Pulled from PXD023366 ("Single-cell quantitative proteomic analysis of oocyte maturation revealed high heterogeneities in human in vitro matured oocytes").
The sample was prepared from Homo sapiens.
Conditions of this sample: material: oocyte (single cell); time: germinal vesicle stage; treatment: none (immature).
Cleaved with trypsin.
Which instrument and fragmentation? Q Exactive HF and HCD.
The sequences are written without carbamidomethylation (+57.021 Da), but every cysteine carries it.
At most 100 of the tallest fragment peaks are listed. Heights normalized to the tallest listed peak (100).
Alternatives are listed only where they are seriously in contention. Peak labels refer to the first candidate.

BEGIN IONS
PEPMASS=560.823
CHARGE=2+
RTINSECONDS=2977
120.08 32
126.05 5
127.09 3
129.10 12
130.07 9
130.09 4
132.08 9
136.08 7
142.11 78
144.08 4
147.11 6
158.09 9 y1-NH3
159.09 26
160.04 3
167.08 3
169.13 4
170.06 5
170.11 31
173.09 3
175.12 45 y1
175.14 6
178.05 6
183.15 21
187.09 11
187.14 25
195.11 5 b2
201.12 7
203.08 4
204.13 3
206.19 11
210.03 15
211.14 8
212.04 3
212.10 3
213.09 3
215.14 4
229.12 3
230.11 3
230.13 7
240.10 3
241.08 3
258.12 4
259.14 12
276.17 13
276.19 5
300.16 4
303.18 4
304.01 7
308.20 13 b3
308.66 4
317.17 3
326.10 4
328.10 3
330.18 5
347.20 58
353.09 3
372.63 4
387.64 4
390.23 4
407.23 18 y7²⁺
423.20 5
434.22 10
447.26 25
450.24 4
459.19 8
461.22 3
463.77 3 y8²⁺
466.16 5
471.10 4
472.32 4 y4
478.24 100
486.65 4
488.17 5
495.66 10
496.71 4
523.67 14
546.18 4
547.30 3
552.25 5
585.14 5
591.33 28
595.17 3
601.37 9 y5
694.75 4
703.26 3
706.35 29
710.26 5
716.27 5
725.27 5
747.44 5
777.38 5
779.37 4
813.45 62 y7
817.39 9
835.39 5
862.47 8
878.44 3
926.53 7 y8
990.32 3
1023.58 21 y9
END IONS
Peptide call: PPIPDEVVVR
Estimated confidence: firm
Formula: C51H85N13O15 | Share of listed intensity explained: 18% | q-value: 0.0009 | Source protein: Transducin-like enhancer protein 7 (TLE7, A0A1W2PR48) | Taxon: Homo sapiens | Observed mass: 1119.631 Da | Order not shown by the fragments: P4-D5